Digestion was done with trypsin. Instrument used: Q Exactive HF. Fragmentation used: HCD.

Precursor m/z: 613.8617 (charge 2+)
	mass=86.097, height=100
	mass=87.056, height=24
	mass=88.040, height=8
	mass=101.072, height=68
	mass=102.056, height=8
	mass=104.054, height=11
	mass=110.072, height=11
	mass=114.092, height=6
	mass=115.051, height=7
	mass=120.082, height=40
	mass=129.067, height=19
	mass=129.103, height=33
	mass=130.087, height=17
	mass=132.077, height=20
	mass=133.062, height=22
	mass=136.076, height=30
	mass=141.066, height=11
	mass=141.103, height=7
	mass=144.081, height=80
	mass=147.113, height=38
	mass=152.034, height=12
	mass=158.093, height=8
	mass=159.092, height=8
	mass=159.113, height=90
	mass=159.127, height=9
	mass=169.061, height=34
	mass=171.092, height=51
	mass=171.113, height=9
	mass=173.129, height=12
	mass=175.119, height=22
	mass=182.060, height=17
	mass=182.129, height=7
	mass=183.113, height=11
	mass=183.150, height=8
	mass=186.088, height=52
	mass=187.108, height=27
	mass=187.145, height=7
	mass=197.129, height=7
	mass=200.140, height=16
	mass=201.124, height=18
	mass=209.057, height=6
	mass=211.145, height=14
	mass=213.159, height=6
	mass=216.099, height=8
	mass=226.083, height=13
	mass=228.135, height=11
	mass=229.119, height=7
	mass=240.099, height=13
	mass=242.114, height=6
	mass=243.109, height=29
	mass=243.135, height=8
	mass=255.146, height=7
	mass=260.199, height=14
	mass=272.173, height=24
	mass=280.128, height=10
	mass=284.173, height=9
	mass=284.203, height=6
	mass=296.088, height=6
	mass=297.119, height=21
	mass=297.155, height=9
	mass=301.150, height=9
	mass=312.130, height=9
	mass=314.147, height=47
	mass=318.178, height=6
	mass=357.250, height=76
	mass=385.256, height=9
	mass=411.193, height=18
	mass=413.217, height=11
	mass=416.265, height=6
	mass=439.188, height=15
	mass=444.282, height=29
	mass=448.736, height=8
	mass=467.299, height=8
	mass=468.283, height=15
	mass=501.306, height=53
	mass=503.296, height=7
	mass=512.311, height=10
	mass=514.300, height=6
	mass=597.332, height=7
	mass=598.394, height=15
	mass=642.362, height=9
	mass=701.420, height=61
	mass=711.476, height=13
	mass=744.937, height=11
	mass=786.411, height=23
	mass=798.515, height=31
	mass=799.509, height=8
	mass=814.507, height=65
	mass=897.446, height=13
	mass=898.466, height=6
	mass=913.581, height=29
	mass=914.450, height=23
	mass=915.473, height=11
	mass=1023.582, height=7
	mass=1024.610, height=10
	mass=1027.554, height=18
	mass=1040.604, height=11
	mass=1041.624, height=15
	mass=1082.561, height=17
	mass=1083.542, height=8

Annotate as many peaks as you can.
147.113 (y1) | 260.199 (y2) | 444.282 (y4) | 501.306 (y5) | 701.420 (y7) | 814.507 (y8) | 913.581 (y9) | 1041.624 (y10) | 186.088 (b2) | 314.147 (b3) | 413.217 (b4) | 129.103 (y1-H2O) | 130.087 (y1-NH3) | 1024.610 (y10-NH3) | 512.311 (y10-H2O++) | 169.061 (b2-NH3) | 297.119 (b3-NH3) | 158.093 (a2) | 242.114 (int(GPS)) | 86.097 (L/I immonium) | 101.072 (Q immonium)

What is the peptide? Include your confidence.
GQQVISLGPSLK - 0.99

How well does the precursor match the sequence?
Error +4.7 ppm vs. calculated m/z 613.8588.

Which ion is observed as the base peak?
At m/z 86.097: L/I immonium, corresponding to the immonium ion of leucine or isoleucine.

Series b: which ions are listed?
b2, b3 and b4.